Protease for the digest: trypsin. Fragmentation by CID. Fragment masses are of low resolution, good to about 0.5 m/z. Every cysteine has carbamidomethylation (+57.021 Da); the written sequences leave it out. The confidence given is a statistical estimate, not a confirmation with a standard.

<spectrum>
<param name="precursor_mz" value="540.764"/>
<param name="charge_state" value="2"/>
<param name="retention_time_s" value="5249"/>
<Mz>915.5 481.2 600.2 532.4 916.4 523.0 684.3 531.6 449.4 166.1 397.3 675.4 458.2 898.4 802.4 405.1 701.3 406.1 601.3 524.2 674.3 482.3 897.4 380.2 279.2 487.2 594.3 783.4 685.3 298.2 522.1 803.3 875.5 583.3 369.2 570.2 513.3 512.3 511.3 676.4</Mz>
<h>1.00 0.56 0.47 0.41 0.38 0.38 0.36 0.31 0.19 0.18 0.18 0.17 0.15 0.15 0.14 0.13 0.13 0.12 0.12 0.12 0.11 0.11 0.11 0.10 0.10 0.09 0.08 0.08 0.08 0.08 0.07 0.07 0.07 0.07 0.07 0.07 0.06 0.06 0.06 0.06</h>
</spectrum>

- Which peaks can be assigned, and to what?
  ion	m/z
y1	166.1
y2	279.2
y3	380.2
y4	481.2
y5	594.3
b5	487.2
b6	600.2
b7	701.3
b8	802.4
b9	915.5
b3-H2O	298.2
b6-NH3	583.3
b7-NH3	684.3
b9-H2O	897.4
b9-NH3	898.4
precursor-H2O²⁺	531.6
y4 M+1	482.3
b6 M+1	601.3
b7-NH3 M+1	685.3
b8 M+1	803.3
b9 M+1	916.4

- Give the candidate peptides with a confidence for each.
  DAEGNITTIF, probability 99%